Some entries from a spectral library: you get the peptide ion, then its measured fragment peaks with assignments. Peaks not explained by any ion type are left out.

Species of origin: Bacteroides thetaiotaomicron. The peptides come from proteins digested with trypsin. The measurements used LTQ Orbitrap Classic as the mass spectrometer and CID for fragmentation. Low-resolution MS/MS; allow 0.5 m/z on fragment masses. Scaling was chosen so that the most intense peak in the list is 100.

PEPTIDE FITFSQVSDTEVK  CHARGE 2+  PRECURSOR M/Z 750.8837
[261.05,11] b_2
[476.34,16] y_4
[491.32,12] b_4-H2O
[591.37,28] y_5
[611.87,24] y_11-H2O^2
[620.88,36] y_11^2
[678.37,100] y_6
[706.32,12] b_6-H2O
[724.38,19] b_6
[741.98,90] p-H2O^2
[777.40,49] y_7
[823.42,45] b_7
[905.52,29] y_8
[910.41,16] b_8
[974.45,15] y_9-H2O
[992.48,71] y_9
[1025.56,14] b_9
[1139.52,36] y_10
[1237.51,15] b_11-H2O
[1240.60,87] y_11
[1255.51,12] b_11
[1354.57,35] b_12
Estimated confidence: 0.99

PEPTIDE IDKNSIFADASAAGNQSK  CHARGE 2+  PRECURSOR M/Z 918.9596
[471.30,7] b_4
[533.35,16] y_5
[604.38,17] y_6
[653.40,8] b_6-H2O
[671.39,28] b_6
[672.47,10] b_6 13C
[675.42,14] y_7
[762.44,22] y_8
[805.28,100] y_16^2
[818.52,13] b_7
[833.42,64] y_9
[834.45,16] y_9 13C
[889.46,20] b_8
[890.53,6] b_8 13C
[910.22,68] p-H2O^2
[948.46,28] y_10
[949.44,10] y_10 13C
[1004.52,36] b_9
[1005.50,16] b_9 13C
[1019.53,33] y_11
[1020.51,15] y_11 13C
[1075.56,13] b_10
[1162.58,6] b_11
[1166.58,77] y_12
[1167.61,34] y_12 13C
[1233.63,10] b_12
[1279.65,11] y_13
[1304.58,14] b_13
[1366.68,15] y_14
[1367.65,6] y_14 13C
[1480.71,13] y_15
[1481.72,8] y_15 13C
Estimated confidence: 0.99